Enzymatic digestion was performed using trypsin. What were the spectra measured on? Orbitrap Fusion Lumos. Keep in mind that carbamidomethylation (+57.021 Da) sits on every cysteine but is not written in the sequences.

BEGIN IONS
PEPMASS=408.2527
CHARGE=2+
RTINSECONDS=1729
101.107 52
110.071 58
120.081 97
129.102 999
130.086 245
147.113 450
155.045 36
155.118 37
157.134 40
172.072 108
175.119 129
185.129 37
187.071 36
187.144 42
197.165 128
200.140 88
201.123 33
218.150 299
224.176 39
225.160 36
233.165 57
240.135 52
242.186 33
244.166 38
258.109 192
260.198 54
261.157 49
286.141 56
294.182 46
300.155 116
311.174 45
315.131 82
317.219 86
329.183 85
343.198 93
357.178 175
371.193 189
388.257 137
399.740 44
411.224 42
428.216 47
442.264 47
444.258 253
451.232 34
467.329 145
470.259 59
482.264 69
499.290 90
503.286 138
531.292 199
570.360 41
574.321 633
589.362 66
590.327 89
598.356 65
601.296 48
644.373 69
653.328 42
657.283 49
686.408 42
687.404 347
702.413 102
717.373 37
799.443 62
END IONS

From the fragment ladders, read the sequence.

The precursor appears at m/z 408.2527 with charge 2+; its neutral mass is 814.491 Da.

y series, C-terminal residue first, counted from water plus a proton (19.018):
y1 147.113: +128.095 = K
y2 218.150: +71.037 = A
y3 317.219: +99.069 = V
y4 388.257: +71.038 = A
y5 503.286: +115.029 = D
y6 574.321: +71.035 = A
y7 687.404: +113.083 = L/I
Going from the last y ion to the whole peptide (MH+): 128.09 = K

From a start of one proton (1.007), the b ions read from the N-terminal end:
b2 242.186: +241.179 = a gap (could be K + L/I, in either order)
b ion 499.290: +257.104 = a gap (could be A + W, or E + Q, in either order)
b ion 598.356: +99.066 = V
Gap from the last b ion to MH+ - H2O: 199.13 = a gap (could be A + K, in either order)

The match is KLADAVAK (calculated mass 814.491 Da). The ladders do not distinguish L from I.

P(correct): 0.99
Interpreted peaks:
101.107 a1
129.102 y1-H2O
130.086 y1-NH3
147.113 y1
200.140 y2-H2O
201.123 y2-NH3
218.150 y2
224.176 b2-H2O
225.160 b2-NH3
242.186 b2
258.109 internal-ADA
286.141 internal-DAV
300.155 internal-LAD
317.219 y3
357.178 internal-ADAV
371.193 internal-LADA
388.257 y4
399.740 precursor-NH3²⁺
411.224 b4-NH3
482.264 b5-NH3
499.290 b5
503.286 y5
570.360 a6
574.321 y6
598.356 b6
687.404 y7